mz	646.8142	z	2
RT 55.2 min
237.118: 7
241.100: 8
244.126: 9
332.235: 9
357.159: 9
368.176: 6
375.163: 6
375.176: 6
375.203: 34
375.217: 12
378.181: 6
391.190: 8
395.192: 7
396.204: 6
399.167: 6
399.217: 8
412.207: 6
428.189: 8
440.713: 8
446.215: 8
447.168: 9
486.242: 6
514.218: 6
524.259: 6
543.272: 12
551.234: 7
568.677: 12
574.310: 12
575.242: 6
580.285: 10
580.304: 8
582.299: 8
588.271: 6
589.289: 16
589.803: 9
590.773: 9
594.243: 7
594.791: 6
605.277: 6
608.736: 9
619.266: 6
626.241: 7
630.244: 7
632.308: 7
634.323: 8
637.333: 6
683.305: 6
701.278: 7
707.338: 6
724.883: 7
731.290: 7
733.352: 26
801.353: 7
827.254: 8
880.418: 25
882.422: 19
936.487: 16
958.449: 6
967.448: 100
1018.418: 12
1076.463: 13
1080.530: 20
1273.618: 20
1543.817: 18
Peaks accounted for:
ion	m/z
y3	375.203
y5	632.308
y6	733.352
y7	880.418
y7++	440.713
y8	967.448
y9	1080.530
y10++	589.289
y10-H2O++	580.285
b4-H2O	395.192
int(QPM)	357.159
Potential peptides:
1) DPLSFTEQPMK [99%]
Formula: C57H89N13O19S; Calculated mass: 1291.6118 Da; Backbone bonds with an ion: 7 of 10; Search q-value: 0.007; Observed mass: 1291.614 Da

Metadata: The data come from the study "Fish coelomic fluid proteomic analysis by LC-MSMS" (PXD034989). Digest: trypsin. Mass spectrometer used: timsTOF Pro.